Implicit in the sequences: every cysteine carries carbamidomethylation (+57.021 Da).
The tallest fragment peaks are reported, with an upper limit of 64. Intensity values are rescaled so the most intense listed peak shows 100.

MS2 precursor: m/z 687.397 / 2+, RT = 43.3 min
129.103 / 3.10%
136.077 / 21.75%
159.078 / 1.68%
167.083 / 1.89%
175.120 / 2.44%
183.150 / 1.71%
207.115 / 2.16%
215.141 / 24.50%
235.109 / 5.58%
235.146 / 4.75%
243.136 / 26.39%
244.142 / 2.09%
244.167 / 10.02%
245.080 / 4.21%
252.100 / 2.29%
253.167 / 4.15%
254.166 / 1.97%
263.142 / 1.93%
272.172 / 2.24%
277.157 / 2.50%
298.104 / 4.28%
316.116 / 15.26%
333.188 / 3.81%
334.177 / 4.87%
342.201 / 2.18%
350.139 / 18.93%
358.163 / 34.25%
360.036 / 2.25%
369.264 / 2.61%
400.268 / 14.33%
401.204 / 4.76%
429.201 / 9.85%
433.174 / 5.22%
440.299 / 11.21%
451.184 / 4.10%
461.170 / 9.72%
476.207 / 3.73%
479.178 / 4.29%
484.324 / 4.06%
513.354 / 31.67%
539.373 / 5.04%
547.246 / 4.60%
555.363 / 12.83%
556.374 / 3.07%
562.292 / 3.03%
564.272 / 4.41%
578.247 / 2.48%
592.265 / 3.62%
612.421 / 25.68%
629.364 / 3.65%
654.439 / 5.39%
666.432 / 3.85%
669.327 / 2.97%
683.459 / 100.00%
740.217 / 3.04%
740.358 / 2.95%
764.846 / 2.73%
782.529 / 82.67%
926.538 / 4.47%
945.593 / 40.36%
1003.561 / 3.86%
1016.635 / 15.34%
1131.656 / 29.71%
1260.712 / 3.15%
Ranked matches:
1. IEDAYVAVIRPK	99%
PTMs: none; Chemical formula: C63H104N16O18; Calculated monoisotopic mass: 1372.7715 Da; Share of listed intensity explained: 83%; Protein: Krev interaction trapped protein 1 (KRIT1, O00522); Taxon: Homo sapiens; Neutral mass: 1372.779 Da; Order not fixed by the main ion series: P11-K12
Peak identities: 683.459 -> y(6), 782.529 -> y(7), 945.593 -> y(8), 358.163 -> b(3), 513.354 -> y(4), 1131.656 -> y(10), 243.136 -> b(2), 612.421 -> y(5), 215.141 -> a(2), 136.077 -> Imm-Y, 350.139 -> internal DAY, 1016.635 -> y(9), 316.116 -> internal EDA, 400.268 -> y(3), 440.299 -> internal AVIR, 244.167 -> y(2), 429.201 -> b(4), 235.109 -> internal AY, 334.177 -> internal AYV, 401.204 -> a(4), 235.146 -> internal YV-CO, 564.272 -> a(5), 479.178 -> internal EDAY, 298.104 -> internal EDA-H2O, 245.080 -> internal ED, 666.432 -> y(6)-NH3, 592.265 -> b(5), 1260.712 -> y(11), 129.103 -> y(1)-H2O, 369.264 -> internal VIR, 207.115 -> internal AY-CO, 263.142 -> internal YV

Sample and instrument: Biological source: Homo sapiens. Fragmentation was carried out by HCD.